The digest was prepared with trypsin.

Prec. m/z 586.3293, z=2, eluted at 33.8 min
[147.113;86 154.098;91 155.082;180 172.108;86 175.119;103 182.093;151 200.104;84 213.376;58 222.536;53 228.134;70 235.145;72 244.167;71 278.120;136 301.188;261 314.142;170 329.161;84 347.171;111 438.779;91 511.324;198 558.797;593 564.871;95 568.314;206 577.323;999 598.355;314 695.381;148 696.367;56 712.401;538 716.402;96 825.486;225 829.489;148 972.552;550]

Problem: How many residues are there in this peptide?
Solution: Peptide length = 11 residues.

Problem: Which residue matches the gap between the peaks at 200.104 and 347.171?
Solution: The two peaks differ by 147.067; this matches phenylalanine (F), residue mass 147.068.

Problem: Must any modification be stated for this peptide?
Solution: No reportable modification.

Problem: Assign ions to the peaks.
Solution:
577.323: parent-H2O++
972.552: y9
712.401: y7
598.355: y6
301.188: y3
825.486: y8
511.324: y5
155.082: internal-GP
182.093: b2-H2O
695.381: y7-NH3
347.171: b3
172.108: a2
147.113: y1
200.104: b2
329.161: b3-H2O
244.167: y2
228.134: internal-LN

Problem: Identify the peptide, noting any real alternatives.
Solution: QAFLNSPIGPK - secure

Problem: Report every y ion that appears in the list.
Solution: y1, y2, y3, y5, y6, y7, y8 and y9.

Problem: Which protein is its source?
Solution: Mitochondrial pyruvate carrier 1 (MPC1, Q949R9), residues 7 to 17.

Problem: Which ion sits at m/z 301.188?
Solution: What appears at m/z 301.188 is y3, namely the last 3 residues (GPK), charge 1+.